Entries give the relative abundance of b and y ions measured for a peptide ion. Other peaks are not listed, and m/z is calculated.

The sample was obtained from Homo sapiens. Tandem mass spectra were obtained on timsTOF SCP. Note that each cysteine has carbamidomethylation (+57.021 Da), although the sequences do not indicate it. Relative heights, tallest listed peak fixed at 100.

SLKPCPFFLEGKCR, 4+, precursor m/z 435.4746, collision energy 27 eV
BEGIN PEAKS
329.218 54% b3;
489.249 47% b8^2+;
520.266 79% y4;
577.295 67% y9^2+;
586.302 57% b5;
610.313 53% b10^2+;
649.309 100% y5;
762.393 44% y6;
909.461 52% y7
END PEAKS

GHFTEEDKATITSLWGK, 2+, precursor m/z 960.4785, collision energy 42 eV
BEGIN PEAKS
195.088 66% b2;
342.156 78% b3;
390.214 100% y3;
590.330 36% y5;
691.377 16% y6;
816.316 40% b7;
1015.448 8% b9;
1104.641 9% y10
END PEAKS

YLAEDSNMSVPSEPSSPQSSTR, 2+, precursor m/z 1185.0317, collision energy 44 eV
BEGIN PEAKS
277.155 88% b2;
477.234 59% b4;
592.261 55% b5;
675.342 64% y6;
679.293 57% b6;
762.374 52% y7;
793.336 50% b7;
924.377 23% b8;
946.459 42% y9;
1011.409 28% b9;
1075.501 30% y10;
1110.477 100% b10;
1162.533 20% y11;
1259.586 60% y12;
1358.655 76% y13;
1445.687 39% y14
END PEAKS

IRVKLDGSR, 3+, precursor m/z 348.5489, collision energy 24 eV
BEGIN PEAKS
270.192 74% b2;
305.724 40% b5^2+;
319.172 100% y3;
369.261 37% b3;
434.199 91% y4;
465.778 82% y8^2+;
497.356 42% b4;
547.283 49% y5;
610.440 8% b5;
675.378 51% y6;
725.467 12% b6;
774.447 26% y7;
782.488 25% b7
END PEAKS

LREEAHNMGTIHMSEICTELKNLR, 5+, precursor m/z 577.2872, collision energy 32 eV
BEGIN PEAKS
265.674 28% y4^2+;
288.203 52% y2;
300.161 43% b5^2+;
368.690 48% b6^2+;
399.235 37% b3;
402.246 50% y3;
425.712 100% b7^2+;
437.261 72% y7^2+;
517.277 39% y8^2+;
519.743 49% b9^2+;
528.278 28% b4;
530.341 93% y4;
570.267 31% b10^2+;
599.315 42% b5;
626.809 64% b11^2+;
643.425 90% y5;
681.856 47% y11^2+;
695.338 50% b12^2+;
736.374 16% b6;
747.376 55% y12^2+;
772.468 37% y6;
850.417 43% b7;
868.896 66% b15^2+;
873.515 13% y7;
951.482 20% y16^2+
END PEAKS

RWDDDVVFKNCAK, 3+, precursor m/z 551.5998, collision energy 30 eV
BEGIN PEAKS
310.663 18% y5^2+;
343.188 11% b2;
344.638 12% b5^2+;
378.181 18% y3;
384.197 14% y6^2+;
394.172 10% b6^2+;
433.731 21% y7^2+;
458.215 13% b3;
483.266 12% y8^2+;
492.223 43% y4;
517.241 8% b8^2+;
540.779 15% y9^2+;
573.242 25% b4;
598.292 7% y10^2+;
620.318 31% y5;
638.309 14% b10^2+;
655.806 10% y11^2+;
688.269 100% b5;
718.325 6% b11^2+;
748.846 17% y12^2+;
753.843 20% b12^2+;
767.387 28% y6;
787.337 28% b6;
866.455 9% y7;
886.405 20% b7;
1033.474 8% b8
END PEAKS